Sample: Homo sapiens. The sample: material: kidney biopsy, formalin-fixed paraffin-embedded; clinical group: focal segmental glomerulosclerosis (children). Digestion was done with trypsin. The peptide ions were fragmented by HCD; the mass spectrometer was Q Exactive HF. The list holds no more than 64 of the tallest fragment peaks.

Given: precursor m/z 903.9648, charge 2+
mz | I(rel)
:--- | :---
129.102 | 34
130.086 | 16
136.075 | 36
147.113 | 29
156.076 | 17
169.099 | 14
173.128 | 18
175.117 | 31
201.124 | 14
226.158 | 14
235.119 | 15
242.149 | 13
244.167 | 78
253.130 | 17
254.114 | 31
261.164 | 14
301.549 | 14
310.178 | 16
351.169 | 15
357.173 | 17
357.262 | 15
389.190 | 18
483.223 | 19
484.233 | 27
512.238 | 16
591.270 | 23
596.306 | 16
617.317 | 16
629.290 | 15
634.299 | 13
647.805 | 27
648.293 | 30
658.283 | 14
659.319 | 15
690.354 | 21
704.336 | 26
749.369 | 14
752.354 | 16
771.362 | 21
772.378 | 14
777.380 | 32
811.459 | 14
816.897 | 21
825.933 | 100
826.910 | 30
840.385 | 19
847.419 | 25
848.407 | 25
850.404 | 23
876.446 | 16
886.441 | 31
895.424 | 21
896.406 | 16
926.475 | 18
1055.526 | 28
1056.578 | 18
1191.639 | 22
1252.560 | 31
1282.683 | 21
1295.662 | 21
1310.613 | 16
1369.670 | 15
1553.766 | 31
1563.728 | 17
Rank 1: [Formyl]-GAPPSSNIEDFHGLLPK, probability 35% / other, probability 65%
Neutral mass: 1805.915 Da
Matched peaks: y1 at 147.113, y2 at 244.167, y11 at 1282.683, y15++ at 825.933, b3 at 254.114, b4 at 351.169, b8 at 752.354, b15 at 1563.728, y1-H2O at 129.102, y1-NH3 at 130.086, int(PPSSN) at 483.223, int(PPSSNI) at 596.306